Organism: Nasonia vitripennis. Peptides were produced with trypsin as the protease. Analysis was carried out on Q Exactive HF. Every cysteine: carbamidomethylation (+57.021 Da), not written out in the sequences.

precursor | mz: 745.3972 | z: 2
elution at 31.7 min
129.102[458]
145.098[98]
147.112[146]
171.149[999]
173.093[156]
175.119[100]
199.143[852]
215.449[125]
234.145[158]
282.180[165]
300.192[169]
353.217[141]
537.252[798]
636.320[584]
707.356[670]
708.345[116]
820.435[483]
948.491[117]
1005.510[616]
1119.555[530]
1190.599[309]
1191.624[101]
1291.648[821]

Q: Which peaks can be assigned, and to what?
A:
  129.102 y1-H2O
  145.098 TA-CO internal
  147.112 y1
  171.149 a2
  173.093 TA internal
  199.143 b2
  234.145 y2
  282.180 b3-H2O
  300.192 b3
  353.217 b4-H2O
  537.252 y5
  636.320 y6
  707.356 y7
  820.435 y8
  948.491 y9
  1005.510 y10
  1119.555 y11
  1190.599 y12
  1291.648 y13

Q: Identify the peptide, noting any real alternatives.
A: VVTANGQLAVSSESK
Certainty: very high, 99%